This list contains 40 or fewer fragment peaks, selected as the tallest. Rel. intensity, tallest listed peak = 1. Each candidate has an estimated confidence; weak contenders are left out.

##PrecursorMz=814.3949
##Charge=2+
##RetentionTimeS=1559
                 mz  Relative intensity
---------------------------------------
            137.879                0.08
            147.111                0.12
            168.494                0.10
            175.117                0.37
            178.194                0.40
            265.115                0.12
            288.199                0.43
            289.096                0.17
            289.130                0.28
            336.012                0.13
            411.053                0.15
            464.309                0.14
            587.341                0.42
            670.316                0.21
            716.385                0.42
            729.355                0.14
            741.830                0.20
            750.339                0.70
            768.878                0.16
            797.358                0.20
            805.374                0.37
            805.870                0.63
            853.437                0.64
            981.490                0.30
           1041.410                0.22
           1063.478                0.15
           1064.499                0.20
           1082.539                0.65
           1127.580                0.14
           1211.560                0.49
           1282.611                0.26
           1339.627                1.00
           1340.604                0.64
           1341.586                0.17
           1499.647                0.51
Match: KC[Carbamidomethyl]GAETQHEGLELR
ID confidence: near certain, 99%
Runners-up: none
Modified residues: carbamidomethylation on C2; Formula: C66H110N22O24S; Calculated monoisotopic mass: 1626.7784 Da; Mass error: -1.9 ppm; Bond coverage: 10 of 13; Protein's organism: Homo sapiens; Measured neutral mass: 1626.775 Da; Stretches of unproven order: A4-E5, G10-E12
Fragment ions: 175.117 = y1, 288.199 = y2, 289.130 = b2, 587.341 = y5, 670.316 = y12 2+, 716.385 = y6, 741.830 = y13-NH3 2+, 750.339 = y13 2+, 805.374 = precursor-H2O 2+, 805.870 = precursor-NH3 2+, 853.437 = y7, 981.490 = y8, 1041.410 = b9, 1082.539 = y9, 1282.611 = y11, 1339.627 = y12, 1499.647 = y13

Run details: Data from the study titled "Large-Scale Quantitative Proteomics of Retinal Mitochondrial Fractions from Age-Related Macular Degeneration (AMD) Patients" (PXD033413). Sample species: Homo sapiens. Experimental condition: material: retinal pigment epithelium, organelle-enriched fraction; clinical group: early AMD (Minnesota Grading System stage 2). Digestion was done with trypsin. Instrument of acquisition: Orbitrap Fusion Lumos.